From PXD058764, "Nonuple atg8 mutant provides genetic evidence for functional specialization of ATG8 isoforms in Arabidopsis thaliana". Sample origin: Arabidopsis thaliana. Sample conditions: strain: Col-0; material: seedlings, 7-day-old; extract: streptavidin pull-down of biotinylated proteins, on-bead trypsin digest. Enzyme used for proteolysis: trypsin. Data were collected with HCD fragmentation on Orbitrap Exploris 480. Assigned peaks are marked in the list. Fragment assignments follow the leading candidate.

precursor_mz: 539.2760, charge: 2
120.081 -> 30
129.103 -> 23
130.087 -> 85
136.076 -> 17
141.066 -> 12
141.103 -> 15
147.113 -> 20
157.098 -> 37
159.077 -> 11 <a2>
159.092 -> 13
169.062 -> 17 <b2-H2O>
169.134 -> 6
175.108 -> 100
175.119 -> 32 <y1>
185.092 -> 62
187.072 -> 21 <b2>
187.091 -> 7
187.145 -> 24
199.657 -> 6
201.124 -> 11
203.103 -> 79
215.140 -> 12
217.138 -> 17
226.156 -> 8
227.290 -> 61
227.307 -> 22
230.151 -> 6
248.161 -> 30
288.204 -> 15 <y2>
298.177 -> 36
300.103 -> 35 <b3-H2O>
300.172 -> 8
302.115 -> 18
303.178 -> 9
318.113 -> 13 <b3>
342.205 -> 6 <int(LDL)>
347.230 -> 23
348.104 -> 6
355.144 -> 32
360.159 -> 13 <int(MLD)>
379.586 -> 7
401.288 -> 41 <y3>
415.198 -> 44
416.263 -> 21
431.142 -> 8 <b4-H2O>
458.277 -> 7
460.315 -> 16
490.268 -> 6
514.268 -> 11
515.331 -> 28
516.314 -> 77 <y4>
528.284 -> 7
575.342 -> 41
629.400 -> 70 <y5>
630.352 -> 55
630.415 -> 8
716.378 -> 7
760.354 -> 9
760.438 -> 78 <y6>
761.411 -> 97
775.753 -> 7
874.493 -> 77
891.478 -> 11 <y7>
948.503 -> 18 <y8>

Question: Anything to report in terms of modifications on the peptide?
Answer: No modifications to list.

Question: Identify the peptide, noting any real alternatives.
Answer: {"EGMMLDLLR": "very high"}